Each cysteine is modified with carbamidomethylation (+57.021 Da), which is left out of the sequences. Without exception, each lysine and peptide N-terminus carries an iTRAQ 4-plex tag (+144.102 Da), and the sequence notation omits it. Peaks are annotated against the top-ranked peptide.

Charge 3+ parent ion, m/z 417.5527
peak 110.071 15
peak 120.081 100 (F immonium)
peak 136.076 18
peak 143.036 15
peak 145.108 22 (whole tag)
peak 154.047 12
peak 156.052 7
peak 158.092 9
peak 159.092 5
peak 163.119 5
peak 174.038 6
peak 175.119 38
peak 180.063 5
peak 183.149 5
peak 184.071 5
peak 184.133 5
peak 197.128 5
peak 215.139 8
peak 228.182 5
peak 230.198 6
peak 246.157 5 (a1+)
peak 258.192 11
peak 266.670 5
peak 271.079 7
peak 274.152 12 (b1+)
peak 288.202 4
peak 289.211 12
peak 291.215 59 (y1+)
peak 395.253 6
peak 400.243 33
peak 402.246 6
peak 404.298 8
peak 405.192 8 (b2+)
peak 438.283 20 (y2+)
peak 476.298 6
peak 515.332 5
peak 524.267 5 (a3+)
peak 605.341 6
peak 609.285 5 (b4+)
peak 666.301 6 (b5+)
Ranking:
1) EMFGGFFK (confident)
Formula: C55[13C]6H87N11[15N]2O13S | Theoretical neutral mass: 1249.6409 Da | Precursor mass error: -3.7 ppm | Intensity explained: 46% | Bonds covered: 6 of 7 | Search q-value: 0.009 | Protein: Sorting nexin-5 (Snx5, Q9D8U8) | Protein positions: 181-188 | Order not shown by the fragments: F3-G4

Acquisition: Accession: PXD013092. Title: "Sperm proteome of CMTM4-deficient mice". The origin of the sample is Mus musculus. Cleavage enzyme: trypsin. The mass spectrometer was Q Exactive.